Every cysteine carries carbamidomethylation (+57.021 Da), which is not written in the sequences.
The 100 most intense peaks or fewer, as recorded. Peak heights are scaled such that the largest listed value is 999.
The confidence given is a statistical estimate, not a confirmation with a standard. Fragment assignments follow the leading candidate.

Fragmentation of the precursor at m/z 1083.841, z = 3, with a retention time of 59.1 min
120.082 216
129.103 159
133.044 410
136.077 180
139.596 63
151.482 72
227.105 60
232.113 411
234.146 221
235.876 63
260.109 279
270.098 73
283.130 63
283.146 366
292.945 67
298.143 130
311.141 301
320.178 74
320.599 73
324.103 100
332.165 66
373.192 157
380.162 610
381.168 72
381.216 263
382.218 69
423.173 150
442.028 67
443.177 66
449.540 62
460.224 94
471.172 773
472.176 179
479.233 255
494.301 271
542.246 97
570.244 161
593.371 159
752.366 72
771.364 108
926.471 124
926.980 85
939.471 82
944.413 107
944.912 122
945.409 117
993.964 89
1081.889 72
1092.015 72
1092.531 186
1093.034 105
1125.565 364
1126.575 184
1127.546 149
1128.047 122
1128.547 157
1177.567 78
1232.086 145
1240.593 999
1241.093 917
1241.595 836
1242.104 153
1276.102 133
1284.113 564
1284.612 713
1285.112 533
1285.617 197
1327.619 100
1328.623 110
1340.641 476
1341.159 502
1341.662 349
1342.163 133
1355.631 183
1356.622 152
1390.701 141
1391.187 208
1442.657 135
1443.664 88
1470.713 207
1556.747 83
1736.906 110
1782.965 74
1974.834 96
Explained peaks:
ion	m/z
y2 +SK	234.146
y3 +F	381.216
y4 +L	494.301
y5 +V	593.371
y8 +ACD	939.471
y10 +SV	1125.565
y11 +D	1240.593
y15	1736.906
y16^2 +D	926.471
y19^2 +SED	1092.015
y20^2 +A	1127.546
y23^2 +SPE	1284.113
y24^2 +L	1340.641
b2 +FY	311.141
b3 +C	471.172
b4 +V	570.244
y1-H2O	129.103
y22-NH3^2	1232.086
a2	283.146
a3	443.177
a4	542.246
int(PE)	227.105
int(CV-CO)	232.113
int(CV)	260.109
int(PEA)	298.143
int(YC)	324.103
int(CVL)	373.192
int(YCV)	423.173
int(CVLS)	460.224
immonium F	120.082
immonium C(cam)	133.044
immonium Y	136.077
y3 13C	382.218
b3 13C	472.176
y16^2 13C	926.980
y10 13C	1126.575
y20^2 13C	1128.047
y20^2 13C2	1128.547
y11 13C	1241.595
y23^2 13C	1284.612
y23^2 13C2	1285.112
y23^2 13C3	1285.617
Assignment: FYCVLSPEASEDDLNRLDSVACDVLFSK (0.99)
Formula: C141H217N35O49S2; Monoisotopic mass: 3248.5006 Da; Cleavages seen: 15 of 27; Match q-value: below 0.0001; Order taken from the database: F1-Y2, S6-E8, S10-D12, L14-L17, S19-V20, A21-D23, S27-K28

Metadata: Digestion enzyme: trypsin. Instrument: Orbitrap Exploris 480, HCD.